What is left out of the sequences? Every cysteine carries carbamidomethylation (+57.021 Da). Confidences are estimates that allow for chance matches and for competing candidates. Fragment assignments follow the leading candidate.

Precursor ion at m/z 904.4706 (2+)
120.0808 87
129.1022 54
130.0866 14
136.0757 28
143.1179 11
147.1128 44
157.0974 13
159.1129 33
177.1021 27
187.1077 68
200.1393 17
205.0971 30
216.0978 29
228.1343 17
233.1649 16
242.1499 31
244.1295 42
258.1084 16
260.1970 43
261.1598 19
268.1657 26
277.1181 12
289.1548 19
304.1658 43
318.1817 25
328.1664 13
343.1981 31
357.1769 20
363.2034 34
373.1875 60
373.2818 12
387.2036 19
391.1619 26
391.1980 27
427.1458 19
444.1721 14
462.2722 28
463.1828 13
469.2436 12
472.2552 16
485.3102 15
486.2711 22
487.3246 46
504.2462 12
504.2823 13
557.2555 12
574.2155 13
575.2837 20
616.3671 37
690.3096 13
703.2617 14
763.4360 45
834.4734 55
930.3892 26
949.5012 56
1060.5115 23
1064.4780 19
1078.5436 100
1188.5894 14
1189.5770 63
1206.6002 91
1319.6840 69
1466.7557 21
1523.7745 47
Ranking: unidentified
Neutral mass: 1806.927 Da

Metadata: The sample is from Borreliella burgdorferi. Conditions of this sample: run type: fraction series; strain: B31-5A4; extract: total proteome, high pH reversed-phase fractionation; fraction: fraction 4.